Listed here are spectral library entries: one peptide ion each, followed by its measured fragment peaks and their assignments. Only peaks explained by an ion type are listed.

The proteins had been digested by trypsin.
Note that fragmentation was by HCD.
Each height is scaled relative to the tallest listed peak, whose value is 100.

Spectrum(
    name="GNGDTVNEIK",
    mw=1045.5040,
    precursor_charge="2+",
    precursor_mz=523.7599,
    peakList={875.442: (100, "y8"), 703.396: (82, "y6"), 147.112: (79, "y1"), 503.280: (68, "y4"), 129.101: (68, "y1-H2O"), 172.071: (65, "b2"), 260.195: (62, "y2"), 602.348: (57, "y5"), 84.080: (32, "K-NH3 immonium"), 130.085: (32, "y1-NH3"), 155.045: (31, "b2-NH3"), 86.096: (28, "L/I immonium"), 428.141: (16, "b5-NH3"), 212.065: (13, "b3-NH3"), 371.231: (13, "y3-H2O"), 244.090: (12, "int. NE")}
)
Confidence: secure, 99%